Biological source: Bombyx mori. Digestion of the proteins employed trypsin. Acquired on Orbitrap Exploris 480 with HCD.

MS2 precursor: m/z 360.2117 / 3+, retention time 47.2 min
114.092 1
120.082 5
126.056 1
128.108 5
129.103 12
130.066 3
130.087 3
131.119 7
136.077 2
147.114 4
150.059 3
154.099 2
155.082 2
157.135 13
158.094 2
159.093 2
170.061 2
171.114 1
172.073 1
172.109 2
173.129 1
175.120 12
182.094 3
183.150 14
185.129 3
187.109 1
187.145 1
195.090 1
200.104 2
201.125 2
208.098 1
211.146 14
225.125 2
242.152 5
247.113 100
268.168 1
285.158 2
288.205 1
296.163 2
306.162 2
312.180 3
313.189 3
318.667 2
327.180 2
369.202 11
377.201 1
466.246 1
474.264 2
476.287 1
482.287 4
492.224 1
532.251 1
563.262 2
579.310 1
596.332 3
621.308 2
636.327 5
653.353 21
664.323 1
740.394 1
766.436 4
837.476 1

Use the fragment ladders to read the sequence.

The uncharged mass of the precursor at m/z 360.2117 (3+) is 1077.613 Da.

y ions read from the C-terminal end; the starting point is water plus a proton (19.018):
y1 175.120: +156.102 = R
y2 312.180: +137.060 = H
y3 369.202: +57.022 = G
y4 482.287: +113.085 = L/I
y5 596.332: +114.045 = N
y6 653.353: +57.021 = G
y7 766.436: +113.083 = L/I
y8 837.476: +71.040 = A
From the last y ion to the whole peptide (MH+): 241.14 = a gap (could be L/I + Q, in either order)

b ladder (N-terminus first), start = proton (1.007):
b2 242.152: +241.145 = a gap (could be L/I + Q, in either order)
b3 313.189: +71.037 = A

That gives <gap 241.145>ALGNLGHR; these steps do not settle the rest. Leu and Ile weigh the same, so both are written L.

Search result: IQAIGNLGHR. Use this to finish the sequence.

The gap of 241.145 is IQ, calculated 241.143.
The peptide's calculated mass is 1077.604 Da.

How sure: firm, 99%
Annotation:
158.094 y1-NH3
175.120 y1
225.125 b2-NH3
242.152 b2
285.158 IGN internal
296.163 b3-NH3
312.180 y2
313.189 b3
318.667 y6-NH3^2
327.180 y6^2
369.202 y3
482.287 y4
579.310 y5-NH3
596.332 y5
636.327 y6-NH3
653.353 y6
766.436 y7
837.476 y8